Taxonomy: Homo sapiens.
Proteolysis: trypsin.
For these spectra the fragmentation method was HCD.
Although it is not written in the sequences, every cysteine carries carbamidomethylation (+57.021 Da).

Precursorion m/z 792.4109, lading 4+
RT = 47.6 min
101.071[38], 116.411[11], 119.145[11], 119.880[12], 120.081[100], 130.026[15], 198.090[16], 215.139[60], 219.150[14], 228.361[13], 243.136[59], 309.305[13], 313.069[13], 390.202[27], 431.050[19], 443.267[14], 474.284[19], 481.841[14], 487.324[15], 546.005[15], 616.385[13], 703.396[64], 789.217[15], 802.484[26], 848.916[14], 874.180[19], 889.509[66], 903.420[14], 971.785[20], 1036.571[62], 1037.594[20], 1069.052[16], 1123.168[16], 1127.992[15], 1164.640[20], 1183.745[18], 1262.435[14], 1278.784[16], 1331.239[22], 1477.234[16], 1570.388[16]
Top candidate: ELFVDSGLLRPM[Oxidation]VEGQSQQFSVSENLLK
Reliability: 0.90
Mods: oxidation on M12; Monoisotopic mass: 3165.6016 Da; Precursor mass error: +4.1 ppm; Explained intensity: 51%; Backbone bonds with an ion: 7 of 27; Source protein: Thyroglobulin (TG, P01266); Location: 414-441; Organism: Homo sapiens; Neutral mass: 3165.614 Da
Fragment annotation: immonium Q = 101.071 | immonium F = 120.081 | a2 = 215.139 | b2 = 243.136 | b3 = 390.202 | y4 = 487.324 | y6 = 703.396 | y8 = 889.509 | y9 = 1036.571 | y10 = 1164.640